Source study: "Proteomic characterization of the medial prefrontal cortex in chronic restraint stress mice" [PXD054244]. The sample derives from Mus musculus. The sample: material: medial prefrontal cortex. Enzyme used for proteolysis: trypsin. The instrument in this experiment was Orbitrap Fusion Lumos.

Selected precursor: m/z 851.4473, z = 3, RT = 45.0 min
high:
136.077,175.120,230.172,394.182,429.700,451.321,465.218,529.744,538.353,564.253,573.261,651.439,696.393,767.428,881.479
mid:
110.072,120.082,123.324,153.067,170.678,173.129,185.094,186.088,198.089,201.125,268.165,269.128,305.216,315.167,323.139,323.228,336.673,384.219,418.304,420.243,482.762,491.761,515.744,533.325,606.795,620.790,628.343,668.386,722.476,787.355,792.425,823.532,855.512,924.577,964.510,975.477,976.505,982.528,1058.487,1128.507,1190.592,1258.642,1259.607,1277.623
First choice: (tmtpro)-DHDDAAESLIEQTTALSK(tmtpro)
Assignment confidence: 90%
Share of listed intensity explained: 51%
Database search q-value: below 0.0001
From protein: FGFR1 oncogene partner 2 homolog (Fgfr1op2, Q9CRA9)
Residues: 21-38
Taxon: Mus musculus
Matched peaks: 451.321 y1, 538.353 y2, 651.439 y3, 722.476 y4, 823.532 y5, 924.577 y6, 420.243 b1, 336.673 b3++, 787.355 b4, 394.182 b4++, 429.700 b5++, 465.218 b6++, 1058.487 b7, 529.744 b7++, 573.261 b8++, 564.253 b8-H2O++, 620.790 b9-H2O++, 173.129 int SL-CO, 201.125 int SL, 110.072 H immonium, 305.216 tag ion